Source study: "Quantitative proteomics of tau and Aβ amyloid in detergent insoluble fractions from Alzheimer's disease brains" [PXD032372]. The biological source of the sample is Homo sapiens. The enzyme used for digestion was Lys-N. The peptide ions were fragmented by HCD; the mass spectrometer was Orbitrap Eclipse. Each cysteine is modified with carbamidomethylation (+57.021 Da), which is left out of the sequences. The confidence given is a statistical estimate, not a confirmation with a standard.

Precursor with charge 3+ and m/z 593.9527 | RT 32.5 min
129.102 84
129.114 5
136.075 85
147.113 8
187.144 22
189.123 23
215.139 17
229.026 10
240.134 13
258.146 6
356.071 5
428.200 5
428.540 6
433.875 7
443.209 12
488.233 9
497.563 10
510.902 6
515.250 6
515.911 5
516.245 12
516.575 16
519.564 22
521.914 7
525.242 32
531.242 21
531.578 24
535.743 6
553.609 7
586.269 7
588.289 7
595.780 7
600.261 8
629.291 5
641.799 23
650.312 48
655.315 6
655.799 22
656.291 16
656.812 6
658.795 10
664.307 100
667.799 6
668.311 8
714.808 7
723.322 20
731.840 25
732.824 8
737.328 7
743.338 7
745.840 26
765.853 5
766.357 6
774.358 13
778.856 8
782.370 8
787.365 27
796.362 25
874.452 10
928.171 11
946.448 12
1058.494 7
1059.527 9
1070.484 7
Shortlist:
* KEDAANNYARGHYTIG, probability 0.99
Chemical formula: C76H114N24O26
Calculated monoisotopic mass: 1778.8336 Da
Intensity explained: 37%
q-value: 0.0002
Observed mass: 1778.836 Da
Residues whose order the peaks leave open: K1-E2, D3-A5, A9-G11, I15-G16
Peak assignments: 129.114 -> R immonium, 136.075 -> Y immonium, 189.123 -> y2+, 240.134 -> b2-H2O+, 258.146 -> b2+, 515.250 -> b5+, 595.780 -> b11++, 629.291 -> b6+, 655.315 -> b12-H2O++, 655.799 -> b12-NH3++, 664.307 -> b12++, 737.328 -> b13-NH3++, 743.338 -> b7+, 745.840 -> b13++, 787.365 -> b14-H2O++, 796.362 -> b14++, 874.452 -> y8+